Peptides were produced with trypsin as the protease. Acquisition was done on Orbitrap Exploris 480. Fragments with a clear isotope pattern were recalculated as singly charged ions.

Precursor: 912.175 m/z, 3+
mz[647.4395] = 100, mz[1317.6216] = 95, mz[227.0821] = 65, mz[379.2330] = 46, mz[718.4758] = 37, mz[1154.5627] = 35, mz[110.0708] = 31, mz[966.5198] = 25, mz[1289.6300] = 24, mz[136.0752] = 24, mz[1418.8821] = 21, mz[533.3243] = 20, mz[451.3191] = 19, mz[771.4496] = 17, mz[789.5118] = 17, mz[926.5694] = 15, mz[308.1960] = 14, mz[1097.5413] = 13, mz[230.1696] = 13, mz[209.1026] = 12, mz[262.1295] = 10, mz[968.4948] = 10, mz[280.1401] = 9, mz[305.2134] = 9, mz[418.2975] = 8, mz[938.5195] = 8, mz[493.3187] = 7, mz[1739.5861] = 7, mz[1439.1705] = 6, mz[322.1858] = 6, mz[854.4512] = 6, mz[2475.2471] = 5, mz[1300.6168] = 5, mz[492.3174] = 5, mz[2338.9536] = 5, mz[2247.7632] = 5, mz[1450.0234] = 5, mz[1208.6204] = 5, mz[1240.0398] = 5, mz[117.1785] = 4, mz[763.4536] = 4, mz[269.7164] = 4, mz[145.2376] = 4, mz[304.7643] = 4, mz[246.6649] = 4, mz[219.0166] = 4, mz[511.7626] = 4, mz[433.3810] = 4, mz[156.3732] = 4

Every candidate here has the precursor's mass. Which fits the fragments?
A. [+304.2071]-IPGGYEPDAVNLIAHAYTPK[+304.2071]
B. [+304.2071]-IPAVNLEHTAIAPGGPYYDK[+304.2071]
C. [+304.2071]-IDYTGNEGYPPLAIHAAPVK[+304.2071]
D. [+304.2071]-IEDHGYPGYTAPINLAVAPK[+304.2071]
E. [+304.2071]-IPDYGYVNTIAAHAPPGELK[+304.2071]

Answer C: [+304.2071]-IDYTGNEGYPPLAIHAAPVK[+304.2071]. How many b and y ions does each candidate match? 2 for A, 3 for B, 12 for C, 4 for D and 2 for E.

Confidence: confident
Ions assigned: 110.0708 is H immonium, 136.0752 is Y immonium, 209.1026 is internal HA, 280.1401 is internal HAA, 305.2134 is cleaved tag, 308.1960 is internal PPL, 322.1858 is internal AIH, 379.2330 is internal PPLA, 418.2975 is b1, 451.3191 is y1, 492.3174 is internal PPLAI, 533.3243 is b2, 647.4395 is y3, 718.4758 is y4, 789.5118 is y5, 854.4512 is b5, 926.5694 is y6, 968.4948 is b6, 1097.5413 is b7, 1154.5627 is b8, 1289.6300 is a9, 1317.6216 is b9